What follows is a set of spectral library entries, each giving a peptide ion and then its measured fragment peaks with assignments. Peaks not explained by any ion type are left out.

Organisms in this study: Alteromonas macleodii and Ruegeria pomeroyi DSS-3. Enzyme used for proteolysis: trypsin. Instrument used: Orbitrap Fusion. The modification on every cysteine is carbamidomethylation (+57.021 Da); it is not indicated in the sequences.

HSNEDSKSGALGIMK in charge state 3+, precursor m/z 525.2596
171.113 <151> (int(LG))
197.103 <111> (a2)
202.082 <145> (int(SN))
216.099 <180> (int(SGA))
216.134 <264> (int(SK))
225.098 <675> (b2)
260.142 <106> (y2-H2O)
278.153 <721> (y2)
299.171 <168> (int(GALG))
339.140 <103> (b3)
391.237 <101> (y3)
448.259 <346> (y4)
468.184 <251> (b4)
496.284 <140> (y10(2+))
561.342 <211> (y5)
565.199 <281> (b5-H2O)
583.205 <698> (b5)
592.271 <112> (b12(2+))
632.380 <107> (y6)
652.232 <242> (b6-H2O)
670.243 <278> (b6)
689.400 <401> (y7)
718.855 <100> (y14(2+))
776.433 <999> (y8)
Match confidence: almost certain